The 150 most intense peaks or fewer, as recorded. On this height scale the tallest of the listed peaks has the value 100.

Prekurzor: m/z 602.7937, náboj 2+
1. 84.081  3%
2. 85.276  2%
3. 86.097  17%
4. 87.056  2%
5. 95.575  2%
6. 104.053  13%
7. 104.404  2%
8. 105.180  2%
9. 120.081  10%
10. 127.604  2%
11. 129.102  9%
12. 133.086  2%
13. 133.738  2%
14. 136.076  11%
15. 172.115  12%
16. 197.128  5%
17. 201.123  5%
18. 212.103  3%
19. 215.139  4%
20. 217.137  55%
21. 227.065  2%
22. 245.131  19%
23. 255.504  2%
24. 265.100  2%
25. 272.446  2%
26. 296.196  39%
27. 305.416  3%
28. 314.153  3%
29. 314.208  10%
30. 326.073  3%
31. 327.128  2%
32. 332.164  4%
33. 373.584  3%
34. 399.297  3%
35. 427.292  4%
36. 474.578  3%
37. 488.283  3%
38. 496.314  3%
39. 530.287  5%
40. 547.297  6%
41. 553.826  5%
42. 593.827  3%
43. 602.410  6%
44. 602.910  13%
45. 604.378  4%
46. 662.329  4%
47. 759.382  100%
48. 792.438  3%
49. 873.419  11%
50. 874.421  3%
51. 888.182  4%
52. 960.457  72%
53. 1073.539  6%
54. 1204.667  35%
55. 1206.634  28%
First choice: MLSNPDLMRQ (0.99)
PTMs: none | Chemical formula: C49H85N15O16S2 | Theoretical neutral mass: 1203.5740 Da | Precursor mass error: -1.0 ppm | Residues whose order the peaks leave open: L7-Q10
Labelled peaks: L/I immonium = 86.097; N immonium = 87.056; M immonium = 104.053; LS internal = 201.123; NP internal = 212.103; a2 = 217.137; b2 = 245.131; b3-H2O = 314.153; NPD internal = 327.128; b3 = 332.164; y4 = 547.297; y5 = 662.329; y6 = 759.382; y7 = 873.419; y7 isotope = 874.421; y8 = 960.457; y9 = 1073.539

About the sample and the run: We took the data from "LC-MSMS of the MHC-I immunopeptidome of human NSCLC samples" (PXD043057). Origin (species): Homo sapiens. Recorded for this sample: material: lung tumor tissue; clinical group: non-small cell lung carcinoma; extract: MHC class I immunoprecipitation (W6/32), eluted peptides. A protease was not used on the sample before the peptides were measured. MS instrument: orbitrap.